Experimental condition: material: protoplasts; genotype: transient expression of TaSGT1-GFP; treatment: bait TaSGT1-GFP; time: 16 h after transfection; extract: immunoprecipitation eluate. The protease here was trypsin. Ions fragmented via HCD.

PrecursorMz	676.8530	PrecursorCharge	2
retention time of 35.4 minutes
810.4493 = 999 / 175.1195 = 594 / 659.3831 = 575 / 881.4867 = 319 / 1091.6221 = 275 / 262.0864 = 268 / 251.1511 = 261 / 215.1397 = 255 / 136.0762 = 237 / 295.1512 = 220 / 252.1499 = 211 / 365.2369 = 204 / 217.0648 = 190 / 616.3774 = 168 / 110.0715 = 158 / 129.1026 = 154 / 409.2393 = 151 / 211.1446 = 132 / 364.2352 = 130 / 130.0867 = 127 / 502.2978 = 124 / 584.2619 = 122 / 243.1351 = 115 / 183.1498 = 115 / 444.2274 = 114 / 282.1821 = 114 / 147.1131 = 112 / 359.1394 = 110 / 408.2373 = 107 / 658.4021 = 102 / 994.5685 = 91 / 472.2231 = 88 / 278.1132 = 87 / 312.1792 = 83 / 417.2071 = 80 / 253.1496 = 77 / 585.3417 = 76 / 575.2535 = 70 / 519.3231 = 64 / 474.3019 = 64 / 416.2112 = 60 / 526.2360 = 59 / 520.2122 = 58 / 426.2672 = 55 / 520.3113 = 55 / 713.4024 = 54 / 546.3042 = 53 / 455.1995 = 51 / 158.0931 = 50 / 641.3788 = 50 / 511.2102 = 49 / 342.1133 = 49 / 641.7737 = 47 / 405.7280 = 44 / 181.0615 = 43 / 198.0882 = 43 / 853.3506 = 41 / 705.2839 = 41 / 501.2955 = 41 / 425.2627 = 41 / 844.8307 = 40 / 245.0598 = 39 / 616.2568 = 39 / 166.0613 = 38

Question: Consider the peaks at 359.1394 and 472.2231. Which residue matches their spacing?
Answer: Here the gap is 113.0837, a match for leucine or isoleucine (L/I) with its residue mass of 113.0841.

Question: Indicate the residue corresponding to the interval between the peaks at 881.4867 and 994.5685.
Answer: The distance between the peaks is 113.0818, which fits the residue mass of leucine or isoleucine (L/I), 113.0841.

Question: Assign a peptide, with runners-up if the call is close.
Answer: M(ox)NPLAPGAPALER 99%

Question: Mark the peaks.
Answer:
y1	175.12
y5	585.34
y7	713.40
y8	810.45
y8^2+	405.73
y9	881.49
y10	994.57
y11	1091.62
b2	262.09
b3	359.14
b4	472.22
y1-NH3	158.09
b2-CH4SO	198.09
b2-NH3	245.06
b3-NH3	342.11
b4-NH3	455.20
b5-NH3	526.24
a4	444.23
internal PLA	282.18

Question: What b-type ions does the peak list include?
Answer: b2, b3 and b4.